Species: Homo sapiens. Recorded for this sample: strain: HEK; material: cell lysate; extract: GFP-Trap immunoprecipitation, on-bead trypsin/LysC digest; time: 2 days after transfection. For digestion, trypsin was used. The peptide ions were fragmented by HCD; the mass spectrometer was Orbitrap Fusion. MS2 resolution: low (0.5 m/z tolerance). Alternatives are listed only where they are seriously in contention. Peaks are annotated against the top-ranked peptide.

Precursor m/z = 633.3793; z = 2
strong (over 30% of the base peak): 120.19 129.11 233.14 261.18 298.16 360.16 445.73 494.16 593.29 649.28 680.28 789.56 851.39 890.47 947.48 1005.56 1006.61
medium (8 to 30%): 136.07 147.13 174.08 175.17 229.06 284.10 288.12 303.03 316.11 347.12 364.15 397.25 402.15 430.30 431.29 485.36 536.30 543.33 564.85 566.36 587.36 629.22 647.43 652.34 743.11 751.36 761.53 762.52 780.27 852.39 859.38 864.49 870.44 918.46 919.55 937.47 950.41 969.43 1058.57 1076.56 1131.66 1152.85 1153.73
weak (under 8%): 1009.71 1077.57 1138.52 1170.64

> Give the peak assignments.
{"120.19": "immonium F", "129.11": "y1-H2O", "147.13": "y1", "233.14": "a2", "261.18": "b2", "430.30": "y4", "543.33": "y5", "789.56": "y7", "918.46": "y8", "1005.56": "y9", "1006.61": "y9 M+1"}

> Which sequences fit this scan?
LFSEFVLALVK, very high